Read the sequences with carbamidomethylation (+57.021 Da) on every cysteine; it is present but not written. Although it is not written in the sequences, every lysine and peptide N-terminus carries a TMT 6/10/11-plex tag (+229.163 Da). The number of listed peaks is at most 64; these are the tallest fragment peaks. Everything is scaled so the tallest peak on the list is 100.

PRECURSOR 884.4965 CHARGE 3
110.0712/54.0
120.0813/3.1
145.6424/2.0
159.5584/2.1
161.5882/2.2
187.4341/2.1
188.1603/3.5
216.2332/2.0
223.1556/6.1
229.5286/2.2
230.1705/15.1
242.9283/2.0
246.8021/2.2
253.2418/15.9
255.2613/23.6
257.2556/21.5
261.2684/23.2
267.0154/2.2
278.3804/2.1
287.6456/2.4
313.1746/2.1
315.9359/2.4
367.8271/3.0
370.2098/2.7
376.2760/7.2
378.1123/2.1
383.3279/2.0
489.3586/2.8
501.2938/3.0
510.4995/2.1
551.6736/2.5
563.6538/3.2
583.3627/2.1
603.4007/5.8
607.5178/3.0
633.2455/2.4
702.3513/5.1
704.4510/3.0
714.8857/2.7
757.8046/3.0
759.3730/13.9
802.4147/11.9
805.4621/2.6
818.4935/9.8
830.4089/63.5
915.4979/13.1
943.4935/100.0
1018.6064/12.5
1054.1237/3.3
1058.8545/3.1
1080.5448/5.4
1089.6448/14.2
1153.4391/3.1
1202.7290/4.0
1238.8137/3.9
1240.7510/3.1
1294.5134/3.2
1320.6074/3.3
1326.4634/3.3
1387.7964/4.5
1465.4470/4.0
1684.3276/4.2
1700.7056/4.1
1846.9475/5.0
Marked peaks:
immonium H	110.0712
tag ion	230.1705
internal IANA	370.2098
y1	376.2760
y2	489.3586
y7-NH3++	501.2938
y3	603.4007
b4	702.3513
y4	704.4510
b5	759.3730
a6	802.4147
y5	818.4935
b6	830.4089
a7	915.4979
b7	943.4935
y7	1018.6064
b8	1080.5448
y8	1089.6448
y9	1202.7290
y11	1387.7964
Hits:
1) LEDDGAIHIANALASLNTNLK 99%
Formula: C110[13C]8H197N29[15N]2O37
Intensity explained: 64%
Backbone bonds with an ion: 14 of 20
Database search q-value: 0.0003

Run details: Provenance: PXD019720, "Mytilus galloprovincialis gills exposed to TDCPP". The sample was prepared from Mytilus galloprovincialis. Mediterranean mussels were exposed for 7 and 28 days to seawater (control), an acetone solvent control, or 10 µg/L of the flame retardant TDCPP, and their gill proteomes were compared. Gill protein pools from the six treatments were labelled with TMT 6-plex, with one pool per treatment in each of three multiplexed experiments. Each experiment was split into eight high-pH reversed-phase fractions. Recorded for this sample: run type: fraction series; material: gills; mixed conditions: control, solvent control (acetone) and TDCPP 10 µg/L at 7 and 28 days; extract: high pH reversed-phase peptide fraction; fraction: fraction 6. Protease used: trypsin. The data come from LTQ Orbitrap Elite.